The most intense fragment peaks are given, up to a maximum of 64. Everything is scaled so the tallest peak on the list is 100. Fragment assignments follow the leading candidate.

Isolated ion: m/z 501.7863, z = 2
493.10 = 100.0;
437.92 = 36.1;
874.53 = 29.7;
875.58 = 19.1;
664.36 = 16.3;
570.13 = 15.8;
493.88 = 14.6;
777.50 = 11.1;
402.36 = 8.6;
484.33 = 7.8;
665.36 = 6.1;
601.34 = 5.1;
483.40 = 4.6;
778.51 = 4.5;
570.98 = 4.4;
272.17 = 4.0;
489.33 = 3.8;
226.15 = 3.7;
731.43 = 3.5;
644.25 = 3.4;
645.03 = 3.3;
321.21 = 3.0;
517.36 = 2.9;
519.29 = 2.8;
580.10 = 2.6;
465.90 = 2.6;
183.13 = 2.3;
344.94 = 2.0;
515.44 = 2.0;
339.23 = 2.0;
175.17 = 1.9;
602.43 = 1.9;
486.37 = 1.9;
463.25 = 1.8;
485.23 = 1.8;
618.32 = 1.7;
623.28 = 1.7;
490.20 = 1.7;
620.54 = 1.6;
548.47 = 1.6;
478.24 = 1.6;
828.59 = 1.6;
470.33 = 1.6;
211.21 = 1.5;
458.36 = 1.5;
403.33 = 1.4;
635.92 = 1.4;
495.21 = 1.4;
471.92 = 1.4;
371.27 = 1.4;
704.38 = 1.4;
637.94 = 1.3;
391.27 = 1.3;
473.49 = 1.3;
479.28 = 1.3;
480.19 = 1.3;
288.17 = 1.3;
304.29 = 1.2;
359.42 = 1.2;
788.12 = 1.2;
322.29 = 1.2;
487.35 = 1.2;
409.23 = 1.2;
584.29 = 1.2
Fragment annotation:
402.36: y3 +NIR
517.36: y4 +D
664.36: y5 +F
777.50: y6 +I
874.53: y7 +P
437.92: y7(2+)
226.15: b2 +KP
601.34: b5 +IFD
321.21: b3-H2O
493.10: precursor-H2O(2+)
403.33: y3+i
602.43: b5+i
665.36: y5+i
778.51: y6+i
875.58: y7+i
Best candidate: KPIFDNIR (0.99)
PTMs: none
Calculated monoisotopic mass: 1001.5658 Da
Source protein: Uncharacterized protein (CHLRE_02g077401v5, A0A2K3E099)
Species: Chlamydomonas reinhardtii
Observed mass: 1001.558 Da

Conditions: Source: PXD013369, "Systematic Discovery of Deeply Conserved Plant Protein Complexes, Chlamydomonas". The sample was obtained from Chlamydomonas reinhardtii. Experimental condition: run type: fraction series; strain: UTEX 2337 (cell wall-less); material: whole cells; extract: nuclear extract (CelLytic PN kit); method: size exclusion fractionation (BioSep-SEC-s4000), Orbitrap Fusion; fraction: 34. Digest: trypsin. MS2 resolution: low (0.5 m/z tolerance).